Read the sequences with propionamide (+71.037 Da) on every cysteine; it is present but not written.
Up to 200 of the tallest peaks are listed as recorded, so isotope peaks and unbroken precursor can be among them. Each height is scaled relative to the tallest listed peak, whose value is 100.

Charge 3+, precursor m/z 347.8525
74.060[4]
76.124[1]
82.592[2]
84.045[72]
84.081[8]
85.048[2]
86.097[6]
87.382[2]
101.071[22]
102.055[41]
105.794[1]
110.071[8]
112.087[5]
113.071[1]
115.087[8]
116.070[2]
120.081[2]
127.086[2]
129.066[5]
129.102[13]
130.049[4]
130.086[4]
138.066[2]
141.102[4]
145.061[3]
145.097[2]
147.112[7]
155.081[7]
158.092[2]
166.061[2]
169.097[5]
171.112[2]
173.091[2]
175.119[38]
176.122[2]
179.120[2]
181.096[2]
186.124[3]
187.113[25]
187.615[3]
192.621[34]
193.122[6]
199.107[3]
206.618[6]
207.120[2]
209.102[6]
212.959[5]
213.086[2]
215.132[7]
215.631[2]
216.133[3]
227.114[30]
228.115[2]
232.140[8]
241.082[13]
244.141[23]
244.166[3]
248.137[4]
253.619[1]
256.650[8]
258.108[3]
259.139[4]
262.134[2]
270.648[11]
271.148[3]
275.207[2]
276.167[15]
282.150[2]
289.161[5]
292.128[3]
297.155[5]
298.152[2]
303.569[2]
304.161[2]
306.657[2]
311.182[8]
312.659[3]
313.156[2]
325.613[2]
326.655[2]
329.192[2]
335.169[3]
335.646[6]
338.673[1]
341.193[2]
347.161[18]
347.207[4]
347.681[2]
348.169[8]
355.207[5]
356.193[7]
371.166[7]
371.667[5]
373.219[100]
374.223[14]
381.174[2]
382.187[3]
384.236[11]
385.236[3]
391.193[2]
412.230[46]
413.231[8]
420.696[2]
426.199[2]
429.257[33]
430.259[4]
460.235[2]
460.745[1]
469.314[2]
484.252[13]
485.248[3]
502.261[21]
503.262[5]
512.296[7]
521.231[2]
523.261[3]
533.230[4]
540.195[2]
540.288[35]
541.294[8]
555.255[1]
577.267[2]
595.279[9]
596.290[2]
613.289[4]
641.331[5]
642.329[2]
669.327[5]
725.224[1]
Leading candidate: SRPAQEPTR (prob. 0.99)
PTMs: none | Molecular formula: C42H72N16O15 | Calculated mass: 1040.5363 Da | Precursor mass error: -0.6 ppm | Cleavages seen: 7 of 8 | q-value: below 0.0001 | Protein: DnaJ homolog subfamily B member 1 (DNAJB1, Q3MI00) | Protein positions: 149-157 | Species: Bos taurus | Precursor neutral mass: 1040.536 Da
Explained peaks: y1+ +R = 175.119 | y2+ +T = 276.167 | y3+ +P = 373.219 | y3++ = 187.113 | y4+ +E = 502.261 | b2+ +SR = 244.141 | b3+ +P = 341.193 | b4+ +A = 412.230 | b4++ = 206.618 | b5+ +Q = 540.288 | b5++ = 270.648 | b6+ +E = 669.327 | b6++ = 335.169 | y1-NH3+ = 158.092 | y2-NH3+ = 259.139 | y3-H2O+ = 355.207 | y3-NH3+ = 356.193 | y4-H2O+ = 484.252 | y5-NH3+ = 613.289 | y5-H2O++ = 306.657 | y7-NH3++ = 391.193 | b2-NH3+ = 227.114 | b5-NH3+ = 523.261 | b5-NH3++ = 262.134 | b6-NH3++ = 326.655 | a4+ = 384.236 | a5+ = 512.296 | a6+ = 641.331 | int PA-CO = 141.102 | int PA = 169.097 | int PT-CO = 171.112 | int PT-H2O = 181.096 | int PT = 199.107 | int QE = 258.108 | int PAQ = 297.155 | int PAQE = 426.199 | T immonium = 74.060 | E-H2O immonium = 84.045 | Q immonium = 101.071 | E immonium = 102.055 | R-NH3 immonium = 112.087 | E-H2O immonium iso1 = 85.048 | y1+ iso1 = 176.122 | y3++ iso1 = 187.615 | b4++ iso1 = 207.120 | b2-NH3+ iso1 = 228.115 | b5++ iso1 = 271.148 | y3+ iso1 = 374.223 | a4+ iso1 = 385.236 | b4+ iso1 = 413.231 | y4+ iso1 = 503.262 | b5+ iso1 = 541.294 | a6+ iso1 = 642.329

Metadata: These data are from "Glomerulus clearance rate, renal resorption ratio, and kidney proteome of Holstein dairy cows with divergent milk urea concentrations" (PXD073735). Sample source (organism): Bos taurus. Sample details: strain: German Holstein; material: kidney cortex and medulla; medium: total mixed ration, 15% crude protein. Digestion was done with trypsin. MS/MS acquired on Q Exactive HF.